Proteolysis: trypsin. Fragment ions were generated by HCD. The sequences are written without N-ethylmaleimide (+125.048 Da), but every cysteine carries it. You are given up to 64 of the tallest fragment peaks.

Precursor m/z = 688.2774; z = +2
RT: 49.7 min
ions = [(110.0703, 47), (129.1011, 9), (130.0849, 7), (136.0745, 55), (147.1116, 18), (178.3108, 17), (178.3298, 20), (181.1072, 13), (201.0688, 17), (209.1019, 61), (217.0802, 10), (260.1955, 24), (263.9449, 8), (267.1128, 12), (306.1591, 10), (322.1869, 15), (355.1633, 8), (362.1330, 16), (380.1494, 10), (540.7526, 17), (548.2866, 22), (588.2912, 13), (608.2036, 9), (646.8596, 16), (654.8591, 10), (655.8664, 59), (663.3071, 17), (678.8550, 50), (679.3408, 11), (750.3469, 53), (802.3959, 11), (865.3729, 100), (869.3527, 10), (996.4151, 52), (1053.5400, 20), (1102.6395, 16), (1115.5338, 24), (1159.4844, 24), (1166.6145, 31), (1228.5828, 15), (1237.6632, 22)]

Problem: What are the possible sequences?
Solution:
1) ESYMDSDLEMR [high, 99%]

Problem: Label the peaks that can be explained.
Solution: 136.0745 (Y immonium), 217.0802 (b2), 306.1591 (y2), 362.1330 (b3-H2O), 380.1494 (b3), 548.2866 (y4), 608.2036 (b5-H2O), 663.3071 (y5), 750.3469 (y6), 865.3729 (y7), 996.4151 (y8), 1159.4844 (y9)

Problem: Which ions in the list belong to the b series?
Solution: b2 and b3.